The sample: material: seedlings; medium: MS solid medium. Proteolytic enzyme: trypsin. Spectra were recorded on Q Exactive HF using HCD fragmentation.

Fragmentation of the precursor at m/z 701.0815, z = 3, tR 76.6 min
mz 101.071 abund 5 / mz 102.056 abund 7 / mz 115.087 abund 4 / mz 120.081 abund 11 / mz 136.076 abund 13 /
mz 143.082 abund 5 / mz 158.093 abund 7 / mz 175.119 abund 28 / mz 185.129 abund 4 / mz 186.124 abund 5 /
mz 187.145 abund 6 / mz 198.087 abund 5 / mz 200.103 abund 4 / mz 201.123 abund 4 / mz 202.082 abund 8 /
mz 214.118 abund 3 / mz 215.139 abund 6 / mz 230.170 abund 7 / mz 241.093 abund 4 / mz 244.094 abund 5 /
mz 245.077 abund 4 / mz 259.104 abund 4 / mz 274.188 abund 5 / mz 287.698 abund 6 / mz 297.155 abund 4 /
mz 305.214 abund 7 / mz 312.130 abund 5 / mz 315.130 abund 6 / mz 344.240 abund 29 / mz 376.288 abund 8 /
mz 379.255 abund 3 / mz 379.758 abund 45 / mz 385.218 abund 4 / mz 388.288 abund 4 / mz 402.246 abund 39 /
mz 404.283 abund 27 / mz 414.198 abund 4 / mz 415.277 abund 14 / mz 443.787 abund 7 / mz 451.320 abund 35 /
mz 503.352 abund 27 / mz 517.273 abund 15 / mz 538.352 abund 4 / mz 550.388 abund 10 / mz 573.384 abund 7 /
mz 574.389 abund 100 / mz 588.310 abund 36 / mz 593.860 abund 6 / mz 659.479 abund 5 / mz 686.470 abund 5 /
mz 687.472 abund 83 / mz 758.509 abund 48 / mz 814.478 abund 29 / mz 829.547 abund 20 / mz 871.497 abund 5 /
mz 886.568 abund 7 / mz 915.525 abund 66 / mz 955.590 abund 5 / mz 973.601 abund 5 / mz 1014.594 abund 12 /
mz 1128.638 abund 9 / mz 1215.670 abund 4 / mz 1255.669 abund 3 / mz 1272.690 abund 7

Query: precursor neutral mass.
The value is 2100.223 Da, the product of (m/z − 1.00728) and 3.

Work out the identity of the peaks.
y1 (175.12); y2 (274.19); y3 (402.25); y4 (517.27); y5 (588.31); y7 (814.48); y8 (915.53); y9 (1014.59); y10 (1128.64); y11 (1215.67); y12 (1272.69); b1 (404.28); b2 (503.35); b3 (574.39); b4 (687.47); b5 (758.51); b6 (829.55); b7 (886.57); b8 (973.60); y1-NH3 (158.09); y3-NH3 (385.22); y12-NH3 (1255.67); b8-H2O (955.59); a1 (376.29); a4 (659.48); AA-CO internal (115.09); AA internal (143.08); AL internal (185.13); NV-CO internal (186.12); TL-CO internal (187.15); AAG internal (200.10); VT internal (201.12); SN internal (202.08); NV internal (214.12); TL internal (215.14); GSN-H2O internal (241.09); DQ internal (244.09); GSN internal (259.10); ADQ internal (315.13); ADQV internal (414.20); immonium Q (101.07); cleaved tag (305.21)

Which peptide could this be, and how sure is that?
(tmtpro)-VVALAAGSNVTLLADQVR
P(correct): 0.99

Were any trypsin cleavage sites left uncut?
Count: 0.

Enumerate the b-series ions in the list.
b1, b2, b3, b4, b5, b6, b7 and b8.

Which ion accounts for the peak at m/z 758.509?
At m/z 758.509 the ion is b5, which denotes the first 5 residues (VVALA), charge 1+.